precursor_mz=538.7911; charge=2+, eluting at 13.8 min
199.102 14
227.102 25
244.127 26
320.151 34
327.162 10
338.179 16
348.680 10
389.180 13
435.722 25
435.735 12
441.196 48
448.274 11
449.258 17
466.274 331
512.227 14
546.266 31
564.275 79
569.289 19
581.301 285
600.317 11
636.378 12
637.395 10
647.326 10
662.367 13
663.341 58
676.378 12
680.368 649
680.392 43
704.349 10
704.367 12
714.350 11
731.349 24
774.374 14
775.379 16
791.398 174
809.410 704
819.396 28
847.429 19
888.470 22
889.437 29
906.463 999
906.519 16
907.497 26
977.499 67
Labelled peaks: 338.179 -> y2 +YR; 466.274 -> y3 +K; 581.301 -> y4 +D; 680.368 -> y5 +V; 809.410 -> y6 +E; 906.463 -> y7 +P; 977.499 -> y8 +A; 564.275 -> y4-NH3; 663.341 -> y5-NH3; 791.398 -> y6-H2O; 889.437 -> y7-NH3; 227.102 -> internal PE; 244.127 -> internal DK; 441.196 -> internal PEVD; 569.289 -> internal PEVDK
Proposed sequence: VAPEVDKYR
Posterior probability: 99%
Mods: none | Elemental formula: C48H77N13O15 | Error: +1.3 ppm | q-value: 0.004 | Observed mass: 1075.568 Da | Order not shown by the fragments: Y8-R9

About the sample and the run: The protein sample was treated with trypsin for digestion. Tandem mass spectra were obtained on timsTOF Pro.